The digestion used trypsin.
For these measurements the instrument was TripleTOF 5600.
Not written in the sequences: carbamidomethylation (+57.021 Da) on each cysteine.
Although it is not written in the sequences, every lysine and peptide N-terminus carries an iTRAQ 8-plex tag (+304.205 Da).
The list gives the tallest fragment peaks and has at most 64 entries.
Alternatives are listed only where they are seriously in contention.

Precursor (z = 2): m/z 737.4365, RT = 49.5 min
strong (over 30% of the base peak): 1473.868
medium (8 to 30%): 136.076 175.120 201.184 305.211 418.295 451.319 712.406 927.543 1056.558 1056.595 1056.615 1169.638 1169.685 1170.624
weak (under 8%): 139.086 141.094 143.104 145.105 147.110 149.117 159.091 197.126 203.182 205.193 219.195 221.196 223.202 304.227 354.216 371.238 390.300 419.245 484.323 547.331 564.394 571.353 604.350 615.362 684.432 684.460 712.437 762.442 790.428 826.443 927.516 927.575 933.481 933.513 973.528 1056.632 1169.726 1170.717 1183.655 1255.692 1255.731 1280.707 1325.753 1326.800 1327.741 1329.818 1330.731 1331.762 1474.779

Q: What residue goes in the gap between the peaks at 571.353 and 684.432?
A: The spacing of 113.079 matches leucine or isoleucine (L/I), whose residue mass is 113.084.

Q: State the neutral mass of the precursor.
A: Neutral mass = 2 × (m/z − 1.00728) = 1472.858 Da.

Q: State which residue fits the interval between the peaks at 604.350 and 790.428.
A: The peaks are 186.078 apart, matching tryptophan (W) with residue mass 186.079.

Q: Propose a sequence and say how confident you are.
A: LEGWLSLPVR (confidence 99%)

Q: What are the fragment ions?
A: imm. W at 159.091, y1 at 175.120, intact tag at 305.211, y3-NH3 at 354.216, y3 at 371.238, a1 at 390.300, b1 at 418.295, y4 at 484.323, b2 at 547.331, y5 at 571.353, b3 at 604.350, y6 at 684.432, a4 at 762.442, b4 at 790.428, y8 at 927.543, y9 at 1056.595, precursor at 1473.868

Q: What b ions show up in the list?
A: b1, b2, b3 and b4.

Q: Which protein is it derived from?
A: Rho-associated protein kinase 2 (ROCK2, A0ABI7XUY4), residues 1212 to 1221.